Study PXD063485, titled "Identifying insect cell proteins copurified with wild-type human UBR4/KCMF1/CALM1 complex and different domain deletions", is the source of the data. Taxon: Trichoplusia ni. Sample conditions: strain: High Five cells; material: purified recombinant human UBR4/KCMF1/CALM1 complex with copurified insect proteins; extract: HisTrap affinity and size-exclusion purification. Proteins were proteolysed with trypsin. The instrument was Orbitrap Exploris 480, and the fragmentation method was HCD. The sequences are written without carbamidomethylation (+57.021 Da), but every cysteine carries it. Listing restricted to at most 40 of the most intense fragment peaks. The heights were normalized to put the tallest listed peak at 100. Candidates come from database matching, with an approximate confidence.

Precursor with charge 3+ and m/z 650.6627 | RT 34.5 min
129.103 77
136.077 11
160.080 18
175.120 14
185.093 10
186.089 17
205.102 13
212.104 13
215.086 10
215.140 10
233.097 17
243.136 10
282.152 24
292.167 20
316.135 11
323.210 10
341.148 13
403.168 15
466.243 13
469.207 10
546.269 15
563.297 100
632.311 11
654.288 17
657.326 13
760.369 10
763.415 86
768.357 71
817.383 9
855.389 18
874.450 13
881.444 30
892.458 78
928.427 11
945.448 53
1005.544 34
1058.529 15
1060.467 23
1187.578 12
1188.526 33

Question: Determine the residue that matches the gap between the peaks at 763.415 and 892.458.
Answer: Here the gap is 129.043, a match for glutamate (E) with its residue mass of 129.043.

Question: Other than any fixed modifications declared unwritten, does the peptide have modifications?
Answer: Modifications to report: none.

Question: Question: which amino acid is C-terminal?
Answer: Residue: arginine (R).

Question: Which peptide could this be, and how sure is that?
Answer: KYPNEQGQIELSPYQR
Certainty: 99%

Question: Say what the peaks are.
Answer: 175.120 = y1, 466.243 = y3, 563.297 = y4, 282.152 = y4++, 763.415 = y6, 892.458 = y7, 1005.544 = y8, 292.167 = b2, 632.311 = b5, 760.369 = b6, 817.383 = b7, 945.448 = b8, 1058.529 = b9, 1187.578 = b10, 546.269 = y4-NH3, 874.450 = y7-H2O, 928.427 = b8-NH3, 185.093 = int. SP, 186.089 = int. QG, 212.104 = int. PN, 215.140 = int. IE-CO, 243.136 = int. IE, 341.148 = int. PNE, 469.207 = int. PNEQ, 654.288 = int. PNEQGQ, 136.077 = imm(Y)

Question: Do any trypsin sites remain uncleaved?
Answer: 1 in total, after K1.

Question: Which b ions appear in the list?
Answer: b2, b5, b6, b7, b8, b9 and b10.

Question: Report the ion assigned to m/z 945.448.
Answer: It is b8 at m/z 945.448: the first 8 residues (KYPNEQGQ), charge 1+.